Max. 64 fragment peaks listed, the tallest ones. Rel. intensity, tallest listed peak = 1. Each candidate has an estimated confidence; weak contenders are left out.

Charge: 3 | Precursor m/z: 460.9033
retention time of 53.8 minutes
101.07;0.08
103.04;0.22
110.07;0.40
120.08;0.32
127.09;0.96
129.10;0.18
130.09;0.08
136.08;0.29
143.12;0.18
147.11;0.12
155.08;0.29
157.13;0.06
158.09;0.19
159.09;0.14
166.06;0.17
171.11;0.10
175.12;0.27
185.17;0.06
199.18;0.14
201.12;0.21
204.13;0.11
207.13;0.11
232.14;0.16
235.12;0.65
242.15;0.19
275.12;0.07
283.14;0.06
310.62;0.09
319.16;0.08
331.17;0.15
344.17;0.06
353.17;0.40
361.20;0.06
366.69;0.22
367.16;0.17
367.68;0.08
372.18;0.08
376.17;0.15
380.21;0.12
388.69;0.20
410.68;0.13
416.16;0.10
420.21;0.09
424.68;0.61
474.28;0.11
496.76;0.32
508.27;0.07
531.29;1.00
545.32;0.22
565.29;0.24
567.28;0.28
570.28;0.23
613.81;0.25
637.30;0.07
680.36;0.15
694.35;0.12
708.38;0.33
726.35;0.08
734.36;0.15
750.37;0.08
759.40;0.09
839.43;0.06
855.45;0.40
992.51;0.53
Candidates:
#1 GPPHHFYALWR, probability 99%
Bond coverage: 9 of 10
Labelled peaks:
- 127.09: a2
- 235.12: int PH
- 992.51: y7
- 855.45: y6
- 110.07: imm(H)
- 708.38: y5
- 496.76: y7(2+)
- 120.08: imm(F)
- 136.08: imm(Y)
- 155.08: b2
- 175.12: y1
- 613.81: y9(2+)
- 565.29: y8(2+)
- 545.32: y4
- 158.09: y1-17
- 159.09: imm(W)
- 474.28: y3
- 207.13: int PH-28
- 372.18: int PHH
- 275.12: int HH
- 361.20: y2
- 344.17: y2-17
Probable co-eluting peptide: GALIFTDGK (2+, m/z 461.26): y1 147.11, y2 204.13, b3 242.15, y3 319.16, y4 420.21, y5 567.28, y6 680.36

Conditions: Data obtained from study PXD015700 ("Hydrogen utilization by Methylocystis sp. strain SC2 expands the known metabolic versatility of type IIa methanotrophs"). The sample was taken from Methylocystis hydrogenophila. The sample: strain: SC2; material: cells. Digestion: trypsin. Note that the instrument was Q Exactive.